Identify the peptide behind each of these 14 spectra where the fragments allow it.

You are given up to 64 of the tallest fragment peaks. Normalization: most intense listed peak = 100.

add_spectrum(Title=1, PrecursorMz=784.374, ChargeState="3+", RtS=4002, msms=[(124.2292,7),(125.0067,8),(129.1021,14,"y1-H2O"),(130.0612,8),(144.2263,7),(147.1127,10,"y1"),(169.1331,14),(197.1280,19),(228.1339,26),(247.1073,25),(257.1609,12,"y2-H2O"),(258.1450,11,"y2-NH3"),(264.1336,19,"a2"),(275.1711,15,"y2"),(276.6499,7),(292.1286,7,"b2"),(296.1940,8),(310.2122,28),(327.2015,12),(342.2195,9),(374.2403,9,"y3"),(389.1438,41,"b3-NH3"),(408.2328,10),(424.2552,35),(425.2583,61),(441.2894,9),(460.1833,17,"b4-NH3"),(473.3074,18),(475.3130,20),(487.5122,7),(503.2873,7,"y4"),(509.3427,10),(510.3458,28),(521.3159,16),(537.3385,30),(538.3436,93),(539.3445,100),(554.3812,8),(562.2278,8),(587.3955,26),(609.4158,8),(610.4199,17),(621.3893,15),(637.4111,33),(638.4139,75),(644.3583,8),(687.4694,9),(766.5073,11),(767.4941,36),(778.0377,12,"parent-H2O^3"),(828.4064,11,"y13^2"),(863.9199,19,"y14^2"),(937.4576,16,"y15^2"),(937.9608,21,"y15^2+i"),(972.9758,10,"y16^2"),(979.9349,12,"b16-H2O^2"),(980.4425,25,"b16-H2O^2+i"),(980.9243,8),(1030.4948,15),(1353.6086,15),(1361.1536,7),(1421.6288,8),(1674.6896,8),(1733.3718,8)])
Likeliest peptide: QYNAFAADQQRYYEVEVQK isolated at M+1 - 0.75; or QYN[Deamidated]AFAADQQRYYEVEVQK - 0.20
From protein: Histone-lysine N-methyltransferase 2C-like (LOC113500809, A0A7E5W9Z4)

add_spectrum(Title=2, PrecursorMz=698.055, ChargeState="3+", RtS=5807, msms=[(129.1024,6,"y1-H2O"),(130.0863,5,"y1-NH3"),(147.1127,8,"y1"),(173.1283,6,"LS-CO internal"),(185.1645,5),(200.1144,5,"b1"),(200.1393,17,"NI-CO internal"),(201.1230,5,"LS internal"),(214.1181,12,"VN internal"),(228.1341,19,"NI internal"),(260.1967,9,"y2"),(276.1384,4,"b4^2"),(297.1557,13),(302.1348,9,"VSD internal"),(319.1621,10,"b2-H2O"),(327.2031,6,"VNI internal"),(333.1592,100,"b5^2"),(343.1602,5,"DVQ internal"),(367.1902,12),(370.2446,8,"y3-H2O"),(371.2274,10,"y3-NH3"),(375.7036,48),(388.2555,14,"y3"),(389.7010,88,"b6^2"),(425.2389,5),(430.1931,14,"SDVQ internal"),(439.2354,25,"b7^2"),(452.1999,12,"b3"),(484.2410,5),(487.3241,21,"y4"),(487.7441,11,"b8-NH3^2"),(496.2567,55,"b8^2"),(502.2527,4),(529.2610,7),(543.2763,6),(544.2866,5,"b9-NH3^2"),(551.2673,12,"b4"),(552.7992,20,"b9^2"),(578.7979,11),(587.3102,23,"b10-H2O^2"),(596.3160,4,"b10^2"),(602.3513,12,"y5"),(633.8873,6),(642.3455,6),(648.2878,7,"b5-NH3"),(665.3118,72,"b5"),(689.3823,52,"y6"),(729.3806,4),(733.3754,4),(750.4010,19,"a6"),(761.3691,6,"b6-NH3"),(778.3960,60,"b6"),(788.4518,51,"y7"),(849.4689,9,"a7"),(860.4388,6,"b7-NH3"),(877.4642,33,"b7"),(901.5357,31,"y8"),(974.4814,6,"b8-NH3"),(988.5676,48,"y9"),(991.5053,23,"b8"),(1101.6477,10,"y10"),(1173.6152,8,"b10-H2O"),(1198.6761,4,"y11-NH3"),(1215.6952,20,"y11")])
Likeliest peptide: [Carbamyl]-RHDVNIVNLSLVSDVQIK - 0.85; or something unlisted - 0.15
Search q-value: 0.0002
From protein: Protein LSM12 homolog A-like (LOC113491639, A0A7E5V8A1)

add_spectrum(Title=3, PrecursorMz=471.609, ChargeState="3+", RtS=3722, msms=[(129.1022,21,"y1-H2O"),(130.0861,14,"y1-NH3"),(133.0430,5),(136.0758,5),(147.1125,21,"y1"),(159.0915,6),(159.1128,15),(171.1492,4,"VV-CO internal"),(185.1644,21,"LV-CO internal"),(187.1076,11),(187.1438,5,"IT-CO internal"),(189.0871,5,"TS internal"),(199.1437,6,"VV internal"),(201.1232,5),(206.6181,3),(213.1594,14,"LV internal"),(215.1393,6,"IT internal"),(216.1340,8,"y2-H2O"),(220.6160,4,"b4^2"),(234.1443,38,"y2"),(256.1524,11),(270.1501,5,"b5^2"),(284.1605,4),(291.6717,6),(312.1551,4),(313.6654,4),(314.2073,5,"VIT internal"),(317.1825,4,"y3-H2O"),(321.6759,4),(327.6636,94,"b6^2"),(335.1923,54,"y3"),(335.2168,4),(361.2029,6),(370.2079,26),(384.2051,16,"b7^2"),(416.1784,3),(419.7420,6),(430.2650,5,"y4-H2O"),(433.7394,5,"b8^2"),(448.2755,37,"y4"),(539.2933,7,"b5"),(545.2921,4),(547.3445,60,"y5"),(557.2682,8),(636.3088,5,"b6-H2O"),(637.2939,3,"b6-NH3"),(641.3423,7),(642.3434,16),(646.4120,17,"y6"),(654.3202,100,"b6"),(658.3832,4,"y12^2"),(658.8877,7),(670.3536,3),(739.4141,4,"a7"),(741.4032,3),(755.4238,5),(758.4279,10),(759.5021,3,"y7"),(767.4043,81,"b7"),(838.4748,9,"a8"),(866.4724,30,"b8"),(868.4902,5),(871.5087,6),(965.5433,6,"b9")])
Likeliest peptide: PGREVDLVVITSK - 0.99
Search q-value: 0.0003
From protein: Protein 4.1 homolog isoform X1 (LOC113494423, A0A7E5VJS5)

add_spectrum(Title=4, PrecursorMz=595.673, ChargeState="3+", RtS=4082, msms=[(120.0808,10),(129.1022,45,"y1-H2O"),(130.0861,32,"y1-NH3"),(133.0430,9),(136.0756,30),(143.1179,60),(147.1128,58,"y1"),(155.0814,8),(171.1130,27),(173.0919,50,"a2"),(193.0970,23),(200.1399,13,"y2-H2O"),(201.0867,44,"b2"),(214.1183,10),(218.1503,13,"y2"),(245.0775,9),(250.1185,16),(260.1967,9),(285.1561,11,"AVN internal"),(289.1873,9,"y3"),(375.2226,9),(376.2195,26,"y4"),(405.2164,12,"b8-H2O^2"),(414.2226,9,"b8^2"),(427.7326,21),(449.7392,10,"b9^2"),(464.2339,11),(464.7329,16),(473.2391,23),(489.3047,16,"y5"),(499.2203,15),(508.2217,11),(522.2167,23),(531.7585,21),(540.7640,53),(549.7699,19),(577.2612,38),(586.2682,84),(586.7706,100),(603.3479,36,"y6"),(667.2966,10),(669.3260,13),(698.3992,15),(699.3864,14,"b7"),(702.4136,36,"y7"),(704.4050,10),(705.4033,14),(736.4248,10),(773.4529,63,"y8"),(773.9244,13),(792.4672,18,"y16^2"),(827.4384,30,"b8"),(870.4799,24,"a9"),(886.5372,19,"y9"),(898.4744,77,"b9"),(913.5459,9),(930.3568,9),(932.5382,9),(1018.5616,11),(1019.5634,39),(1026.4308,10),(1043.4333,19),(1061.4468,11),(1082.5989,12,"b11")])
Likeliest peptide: AELARASQALAVNISAAK isolated at M+1 - 0.99
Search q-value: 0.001
From protein: T-complex protein 1 subunit zeta (LOC113496326, A0A7E5VT10)

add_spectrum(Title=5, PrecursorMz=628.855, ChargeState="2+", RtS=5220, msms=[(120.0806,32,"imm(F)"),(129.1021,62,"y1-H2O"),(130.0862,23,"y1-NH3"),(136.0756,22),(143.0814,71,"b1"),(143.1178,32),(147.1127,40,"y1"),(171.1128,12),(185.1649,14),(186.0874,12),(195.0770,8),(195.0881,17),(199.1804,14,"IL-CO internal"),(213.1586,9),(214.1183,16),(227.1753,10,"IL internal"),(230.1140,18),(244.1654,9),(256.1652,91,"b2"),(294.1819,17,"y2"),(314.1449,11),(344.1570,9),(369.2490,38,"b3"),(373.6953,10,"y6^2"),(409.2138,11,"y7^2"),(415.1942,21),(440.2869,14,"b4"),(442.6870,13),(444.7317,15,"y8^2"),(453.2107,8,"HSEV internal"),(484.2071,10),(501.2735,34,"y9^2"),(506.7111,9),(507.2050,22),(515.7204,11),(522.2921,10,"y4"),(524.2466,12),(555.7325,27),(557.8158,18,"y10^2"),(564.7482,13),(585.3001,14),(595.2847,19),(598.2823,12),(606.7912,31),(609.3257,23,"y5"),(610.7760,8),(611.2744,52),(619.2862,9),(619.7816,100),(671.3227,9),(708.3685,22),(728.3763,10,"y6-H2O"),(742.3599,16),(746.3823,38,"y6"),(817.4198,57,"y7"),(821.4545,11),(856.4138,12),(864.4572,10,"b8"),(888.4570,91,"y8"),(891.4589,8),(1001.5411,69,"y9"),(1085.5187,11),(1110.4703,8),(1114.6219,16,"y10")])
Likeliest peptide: [Carbamyl]-VILAAHSEVFK - 0.90
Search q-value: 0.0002
From protein: Uncharacterized protein LOC113494602 (LOC113494602, A0A7E5VKU7)

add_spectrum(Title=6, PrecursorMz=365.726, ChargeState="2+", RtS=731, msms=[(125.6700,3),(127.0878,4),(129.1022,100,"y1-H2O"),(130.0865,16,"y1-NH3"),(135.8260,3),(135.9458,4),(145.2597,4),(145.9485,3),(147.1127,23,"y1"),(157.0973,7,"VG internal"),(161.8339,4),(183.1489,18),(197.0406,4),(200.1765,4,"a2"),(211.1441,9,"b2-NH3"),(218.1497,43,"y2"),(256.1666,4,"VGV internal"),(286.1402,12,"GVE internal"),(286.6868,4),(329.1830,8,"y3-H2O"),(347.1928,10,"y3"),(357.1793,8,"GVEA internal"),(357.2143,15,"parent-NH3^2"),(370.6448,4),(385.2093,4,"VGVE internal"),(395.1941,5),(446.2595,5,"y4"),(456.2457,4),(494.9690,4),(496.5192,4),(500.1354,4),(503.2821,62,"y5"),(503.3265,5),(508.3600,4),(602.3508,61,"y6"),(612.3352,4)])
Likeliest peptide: KVGVEAK - 0.99
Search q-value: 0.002
From protein: Small ribosomal subunit protein uS12 (LOC113494599, A0A7E5VKI7)

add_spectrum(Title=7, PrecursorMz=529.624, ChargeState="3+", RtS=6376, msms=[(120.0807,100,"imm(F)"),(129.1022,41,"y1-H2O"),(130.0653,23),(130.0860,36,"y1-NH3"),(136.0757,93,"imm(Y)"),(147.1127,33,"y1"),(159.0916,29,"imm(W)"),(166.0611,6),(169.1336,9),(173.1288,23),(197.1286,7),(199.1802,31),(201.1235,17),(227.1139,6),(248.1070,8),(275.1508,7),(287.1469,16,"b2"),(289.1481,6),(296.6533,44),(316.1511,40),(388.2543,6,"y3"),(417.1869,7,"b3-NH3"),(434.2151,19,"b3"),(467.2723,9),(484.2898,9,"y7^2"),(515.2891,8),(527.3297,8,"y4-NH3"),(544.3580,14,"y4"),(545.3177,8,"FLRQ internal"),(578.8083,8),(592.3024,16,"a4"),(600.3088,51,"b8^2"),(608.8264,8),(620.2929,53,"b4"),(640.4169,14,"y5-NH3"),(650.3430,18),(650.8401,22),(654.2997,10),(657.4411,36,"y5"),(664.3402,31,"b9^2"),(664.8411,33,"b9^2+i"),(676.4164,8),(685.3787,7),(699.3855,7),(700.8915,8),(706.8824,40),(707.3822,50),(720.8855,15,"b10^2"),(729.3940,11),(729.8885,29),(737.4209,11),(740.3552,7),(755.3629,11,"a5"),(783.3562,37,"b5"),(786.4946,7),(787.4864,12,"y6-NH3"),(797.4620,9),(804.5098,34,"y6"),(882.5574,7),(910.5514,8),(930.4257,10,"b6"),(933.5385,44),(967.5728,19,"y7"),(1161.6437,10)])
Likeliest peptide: [Carbamyl]-SRFWYFLRQLK - 0.85; or something unlisted - 0.15
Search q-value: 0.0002
From protein: 60S ribosomal protein L18a (LOC113498267, A0A7E5W0B5)

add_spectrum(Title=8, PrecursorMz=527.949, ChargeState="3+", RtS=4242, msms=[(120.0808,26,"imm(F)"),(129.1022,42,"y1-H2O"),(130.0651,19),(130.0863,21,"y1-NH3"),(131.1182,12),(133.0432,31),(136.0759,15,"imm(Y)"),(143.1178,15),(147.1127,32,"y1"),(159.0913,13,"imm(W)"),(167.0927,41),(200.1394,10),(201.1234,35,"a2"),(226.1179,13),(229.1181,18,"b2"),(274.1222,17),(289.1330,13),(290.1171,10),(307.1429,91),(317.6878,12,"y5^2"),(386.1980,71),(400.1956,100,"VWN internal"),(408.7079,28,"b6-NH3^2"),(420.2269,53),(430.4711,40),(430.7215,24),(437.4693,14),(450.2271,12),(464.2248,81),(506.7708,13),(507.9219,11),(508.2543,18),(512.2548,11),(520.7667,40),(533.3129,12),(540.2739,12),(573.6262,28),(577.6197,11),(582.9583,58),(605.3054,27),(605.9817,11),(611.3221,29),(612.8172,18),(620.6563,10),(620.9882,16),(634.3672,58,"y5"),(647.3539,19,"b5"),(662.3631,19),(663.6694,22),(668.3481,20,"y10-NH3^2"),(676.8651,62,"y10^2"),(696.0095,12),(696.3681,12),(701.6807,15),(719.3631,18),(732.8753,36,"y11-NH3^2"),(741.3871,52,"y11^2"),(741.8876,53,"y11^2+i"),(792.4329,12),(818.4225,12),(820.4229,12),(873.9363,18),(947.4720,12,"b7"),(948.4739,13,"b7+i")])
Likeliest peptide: VEYRVWNPFRSK isolated at M+1 - 0.80; or something unlisted - 0.20

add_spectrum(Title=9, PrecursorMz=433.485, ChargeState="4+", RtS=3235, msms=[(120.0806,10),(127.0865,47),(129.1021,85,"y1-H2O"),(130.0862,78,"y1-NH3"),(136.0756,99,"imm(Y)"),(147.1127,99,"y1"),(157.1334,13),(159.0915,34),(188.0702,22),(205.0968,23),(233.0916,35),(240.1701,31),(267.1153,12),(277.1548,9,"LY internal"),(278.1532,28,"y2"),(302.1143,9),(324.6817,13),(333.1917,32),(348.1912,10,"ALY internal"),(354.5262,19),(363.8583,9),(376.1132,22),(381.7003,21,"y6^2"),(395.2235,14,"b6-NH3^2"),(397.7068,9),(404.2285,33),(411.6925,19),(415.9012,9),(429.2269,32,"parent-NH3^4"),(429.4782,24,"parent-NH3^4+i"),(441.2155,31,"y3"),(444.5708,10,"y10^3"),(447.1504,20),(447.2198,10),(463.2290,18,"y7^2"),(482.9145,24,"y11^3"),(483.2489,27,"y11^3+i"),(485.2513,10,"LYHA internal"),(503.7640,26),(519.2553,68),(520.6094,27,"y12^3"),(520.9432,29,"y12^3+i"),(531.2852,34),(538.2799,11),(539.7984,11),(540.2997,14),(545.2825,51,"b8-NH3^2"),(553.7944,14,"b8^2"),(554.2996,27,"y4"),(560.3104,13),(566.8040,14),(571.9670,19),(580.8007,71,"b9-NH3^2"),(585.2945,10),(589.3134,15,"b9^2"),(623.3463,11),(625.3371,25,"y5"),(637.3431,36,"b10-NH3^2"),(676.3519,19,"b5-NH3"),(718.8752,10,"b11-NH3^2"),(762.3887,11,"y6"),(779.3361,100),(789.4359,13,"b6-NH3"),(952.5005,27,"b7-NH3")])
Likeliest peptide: [Carbamyl]-KIDRHLYHALYMK - 0.60; or K[Carbamyl]IDRHLYHALYMK - 0.10; or something unlisted - 0.30

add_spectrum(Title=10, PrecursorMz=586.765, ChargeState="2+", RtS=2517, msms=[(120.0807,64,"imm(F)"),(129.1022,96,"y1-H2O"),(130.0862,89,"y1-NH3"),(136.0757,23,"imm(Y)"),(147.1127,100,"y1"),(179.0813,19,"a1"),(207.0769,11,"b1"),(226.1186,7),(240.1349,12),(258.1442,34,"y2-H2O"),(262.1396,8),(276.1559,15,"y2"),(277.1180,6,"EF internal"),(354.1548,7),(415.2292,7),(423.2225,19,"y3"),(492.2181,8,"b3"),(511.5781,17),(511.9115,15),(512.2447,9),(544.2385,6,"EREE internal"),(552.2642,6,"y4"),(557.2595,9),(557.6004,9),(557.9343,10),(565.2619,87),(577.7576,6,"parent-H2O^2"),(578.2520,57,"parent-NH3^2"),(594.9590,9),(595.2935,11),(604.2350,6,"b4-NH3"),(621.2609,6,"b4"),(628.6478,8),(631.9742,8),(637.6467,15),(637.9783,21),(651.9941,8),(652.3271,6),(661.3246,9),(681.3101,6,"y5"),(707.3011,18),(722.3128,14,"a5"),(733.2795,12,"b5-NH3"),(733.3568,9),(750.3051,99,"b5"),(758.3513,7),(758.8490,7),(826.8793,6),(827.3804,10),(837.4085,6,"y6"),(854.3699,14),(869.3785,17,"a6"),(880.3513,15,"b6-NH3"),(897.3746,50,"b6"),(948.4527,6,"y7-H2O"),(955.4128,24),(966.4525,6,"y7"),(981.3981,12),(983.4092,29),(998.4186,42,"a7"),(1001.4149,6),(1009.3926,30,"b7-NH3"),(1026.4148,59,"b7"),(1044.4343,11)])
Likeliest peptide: [Carbamyl]-YEREEFEK - 0.90
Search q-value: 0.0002
From protein: Large ribosomal subunit protein uL16 (LOC113504531, A0A7E5WQP8)

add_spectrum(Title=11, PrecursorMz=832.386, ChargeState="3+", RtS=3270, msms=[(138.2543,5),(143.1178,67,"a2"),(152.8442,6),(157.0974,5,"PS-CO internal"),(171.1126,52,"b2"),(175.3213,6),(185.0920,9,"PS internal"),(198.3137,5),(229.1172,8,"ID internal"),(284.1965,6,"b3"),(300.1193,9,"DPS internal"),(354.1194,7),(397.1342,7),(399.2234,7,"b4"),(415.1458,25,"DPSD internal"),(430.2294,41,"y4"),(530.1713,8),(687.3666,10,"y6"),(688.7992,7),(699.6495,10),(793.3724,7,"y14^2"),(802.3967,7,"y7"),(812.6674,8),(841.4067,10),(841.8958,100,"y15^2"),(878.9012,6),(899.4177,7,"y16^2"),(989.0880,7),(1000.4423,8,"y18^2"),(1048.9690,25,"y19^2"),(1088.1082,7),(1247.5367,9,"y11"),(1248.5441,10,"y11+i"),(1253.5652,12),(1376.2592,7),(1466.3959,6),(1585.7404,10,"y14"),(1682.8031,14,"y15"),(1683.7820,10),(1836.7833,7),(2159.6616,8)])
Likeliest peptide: AVIDPSDDPPLQN[Deamidated]ESNDEKPGEK - 0.50; or AVIDPSDDPPLQNESN[Deamidated]DEKPGEK - 0.45
From protein: La-related protein 1-like (LOC113508673, A0A7E5X2W4)

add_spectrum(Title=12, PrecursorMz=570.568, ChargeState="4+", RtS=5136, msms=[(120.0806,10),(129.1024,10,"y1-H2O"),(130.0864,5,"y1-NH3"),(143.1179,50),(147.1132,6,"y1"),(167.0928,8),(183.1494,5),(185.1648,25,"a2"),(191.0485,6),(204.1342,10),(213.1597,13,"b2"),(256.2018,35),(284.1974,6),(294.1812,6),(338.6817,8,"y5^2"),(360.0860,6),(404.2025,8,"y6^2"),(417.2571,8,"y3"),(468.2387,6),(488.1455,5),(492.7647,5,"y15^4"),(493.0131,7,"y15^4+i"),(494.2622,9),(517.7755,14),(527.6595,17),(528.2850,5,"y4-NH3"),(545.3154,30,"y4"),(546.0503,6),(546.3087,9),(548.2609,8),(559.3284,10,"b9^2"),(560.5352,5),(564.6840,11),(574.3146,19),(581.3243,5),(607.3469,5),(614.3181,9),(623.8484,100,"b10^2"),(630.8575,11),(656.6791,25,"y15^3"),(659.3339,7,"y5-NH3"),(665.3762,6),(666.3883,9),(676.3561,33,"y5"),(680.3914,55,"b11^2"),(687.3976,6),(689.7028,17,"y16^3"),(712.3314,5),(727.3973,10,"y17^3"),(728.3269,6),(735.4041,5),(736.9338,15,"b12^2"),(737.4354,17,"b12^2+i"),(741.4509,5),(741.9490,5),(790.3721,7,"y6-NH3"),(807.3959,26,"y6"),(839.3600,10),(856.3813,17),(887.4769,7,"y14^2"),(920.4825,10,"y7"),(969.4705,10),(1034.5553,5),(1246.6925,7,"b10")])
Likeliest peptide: VLVH[Carbamidomethyl]NVRELEILMMQNRK - 0.60; or [Carbamidomethyl]-VLVHNVRELEILMMQNRK - 0.10; or something unlisted - 0.30

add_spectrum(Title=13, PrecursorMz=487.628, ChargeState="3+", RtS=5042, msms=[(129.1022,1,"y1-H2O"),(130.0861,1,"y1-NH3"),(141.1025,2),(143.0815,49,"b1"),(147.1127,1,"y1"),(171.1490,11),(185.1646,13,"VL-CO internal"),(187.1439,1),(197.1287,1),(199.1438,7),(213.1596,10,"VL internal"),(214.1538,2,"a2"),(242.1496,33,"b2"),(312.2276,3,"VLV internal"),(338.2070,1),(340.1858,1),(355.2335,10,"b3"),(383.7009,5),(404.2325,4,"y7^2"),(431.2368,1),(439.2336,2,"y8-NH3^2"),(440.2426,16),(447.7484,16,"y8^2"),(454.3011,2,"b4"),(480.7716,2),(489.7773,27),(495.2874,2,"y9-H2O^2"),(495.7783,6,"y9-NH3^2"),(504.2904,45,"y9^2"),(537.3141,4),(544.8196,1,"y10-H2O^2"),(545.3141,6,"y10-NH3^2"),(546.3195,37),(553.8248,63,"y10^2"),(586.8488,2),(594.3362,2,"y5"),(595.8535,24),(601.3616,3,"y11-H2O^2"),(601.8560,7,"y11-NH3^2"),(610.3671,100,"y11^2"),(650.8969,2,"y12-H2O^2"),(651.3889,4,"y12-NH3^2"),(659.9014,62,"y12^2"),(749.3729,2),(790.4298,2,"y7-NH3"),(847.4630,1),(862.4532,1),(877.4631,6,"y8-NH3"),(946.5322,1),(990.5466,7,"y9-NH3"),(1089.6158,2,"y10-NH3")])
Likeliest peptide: [Carbamyl]-VVLVLSGRYAGRK - 0.85; or something unlisted - 0.15
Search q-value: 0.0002
From protein: 60S ribosomal protein L27 (LOC113502118, A0A7E5WF28)

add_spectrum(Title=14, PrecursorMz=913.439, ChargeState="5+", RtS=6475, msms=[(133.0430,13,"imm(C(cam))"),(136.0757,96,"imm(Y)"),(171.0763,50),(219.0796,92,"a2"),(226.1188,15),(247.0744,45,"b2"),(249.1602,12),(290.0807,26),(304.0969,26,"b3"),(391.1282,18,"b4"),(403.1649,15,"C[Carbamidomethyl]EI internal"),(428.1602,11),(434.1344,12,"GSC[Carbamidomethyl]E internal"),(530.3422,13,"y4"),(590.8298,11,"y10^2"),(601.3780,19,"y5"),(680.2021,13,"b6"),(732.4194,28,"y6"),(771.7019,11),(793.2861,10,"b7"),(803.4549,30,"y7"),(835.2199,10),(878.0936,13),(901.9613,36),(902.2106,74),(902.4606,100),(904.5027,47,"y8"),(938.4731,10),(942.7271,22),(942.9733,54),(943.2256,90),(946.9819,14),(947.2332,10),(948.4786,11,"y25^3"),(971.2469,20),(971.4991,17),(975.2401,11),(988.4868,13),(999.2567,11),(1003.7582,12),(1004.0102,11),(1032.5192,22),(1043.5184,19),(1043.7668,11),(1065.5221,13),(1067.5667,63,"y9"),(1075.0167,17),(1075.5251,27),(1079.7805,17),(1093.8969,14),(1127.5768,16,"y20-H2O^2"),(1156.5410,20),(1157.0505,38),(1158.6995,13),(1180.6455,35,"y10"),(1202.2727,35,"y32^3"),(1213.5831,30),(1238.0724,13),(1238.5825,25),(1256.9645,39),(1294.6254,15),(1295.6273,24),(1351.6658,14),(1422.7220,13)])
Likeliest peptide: DMGSC[Carbamidomethyl]EIYPQTIAHNPNGRFVVVC[Carbamidomethyl]GDGEYIIYTAMALRNK isolated at M+3 - 0.55; or DMGSC[Carbamidomethyl]EIYPQTIAHNPN[Deamidated]GRFVVVC[Carbamidomethyl]GDGEYIIYTAMALRNK isolated at M+2 - 0.30; or something unlisted - 0.15
From protein: Coatomer subunit beta' (LOC113504086, A0A7E5WNS7)

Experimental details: Taxonomy: Trichoplusia ni. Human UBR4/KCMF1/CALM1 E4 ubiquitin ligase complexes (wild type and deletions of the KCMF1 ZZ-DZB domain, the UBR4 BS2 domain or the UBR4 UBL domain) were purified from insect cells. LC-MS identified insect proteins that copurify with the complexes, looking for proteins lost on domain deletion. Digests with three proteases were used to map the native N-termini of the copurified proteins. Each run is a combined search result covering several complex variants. Recorded for this sample: strain: High Five cells; material: purified recombinant human UBR4/KCMF1/CALM1 complex with copurified insect proteins; extract: HisTrap affinity and size-exclusion purification. Peptides were generated by digestion with trypsin. The measurements used Orbitrap Exploris 480 as the mass spectrometer and HCD for fragmentation.